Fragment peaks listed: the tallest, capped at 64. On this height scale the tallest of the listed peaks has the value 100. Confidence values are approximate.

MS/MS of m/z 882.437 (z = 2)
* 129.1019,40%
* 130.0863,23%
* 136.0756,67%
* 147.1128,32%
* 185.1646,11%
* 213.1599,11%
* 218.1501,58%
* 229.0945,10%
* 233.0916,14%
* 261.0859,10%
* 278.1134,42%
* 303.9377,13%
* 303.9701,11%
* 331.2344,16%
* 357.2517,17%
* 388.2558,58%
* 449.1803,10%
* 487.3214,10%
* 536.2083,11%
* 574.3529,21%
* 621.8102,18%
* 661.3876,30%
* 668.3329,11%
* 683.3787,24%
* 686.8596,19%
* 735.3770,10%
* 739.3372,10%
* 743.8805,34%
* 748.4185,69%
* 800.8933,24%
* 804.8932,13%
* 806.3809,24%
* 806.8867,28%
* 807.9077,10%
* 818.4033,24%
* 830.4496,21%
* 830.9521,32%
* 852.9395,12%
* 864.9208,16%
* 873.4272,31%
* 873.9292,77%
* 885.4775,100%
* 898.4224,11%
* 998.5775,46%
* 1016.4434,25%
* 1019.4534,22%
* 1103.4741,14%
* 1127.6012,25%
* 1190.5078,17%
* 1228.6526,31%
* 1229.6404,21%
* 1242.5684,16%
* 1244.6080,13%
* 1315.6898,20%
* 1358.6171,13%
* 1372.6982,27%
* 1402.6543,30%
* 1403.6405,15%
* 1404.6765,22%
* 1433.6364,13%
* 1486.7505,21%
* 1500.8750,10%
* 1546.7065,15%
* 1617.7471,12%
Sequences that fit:
#1 YNNGSTELHSSSVGLAK [very high]
Elemental formula: C74H118N22O28
Theoretical neutral mass: 1762.8486 Da
Explained intensity: 60%
Backbone bonds with an ion: 15 of 16
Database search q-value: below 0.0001
Source protein: Phosphorylase b kinase regulatory subunit beta (Phkb, Q7TSH2)
Stretches of unproven order: E7-L8
Fragment matches:
- 147.1128: y_1
- 218.1501: y_2
- 331.2344: y_3
- 388.2558: y_4
- 487.3214: y_5
- 574.3529: y_6
- 661.3876: y_7
- 748.4185: y_8
- 885.4775: y_9
- 1127.6012: y_11
- 1228.6526: y_12
- 1315.6898: y_13
- 1372.6982: y_14
- 686.8596: y_14(2+)
- 1486.7505: y_15
- 743.8805: y_15(2+)
- 800.8933: y_16(2+)
- 278.1134: b_2
- 449.1803: b_4
- 536.2083: b_5
- 1016.4434: b_9
- 1103.4741: b_10
- 1190.5078: b_11
- 1433.6364: b_14
- 1546.7065: b_15
- 1617.7471: b_16
- 129.1019: y_1-H2O
- 130.0863: y_1-NH3
- 261.0859: b_2-NH3
- 873.4272: precursor-H2O(2+)
- 229.0945: internal NN
- 136.0756: immonium Y

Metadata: In terms of species, the sample is from Mus musculus. Digestion was done with trypsin. Tandem mass spectra were obtained on Q Exactive HF by means of HCD fragmentation.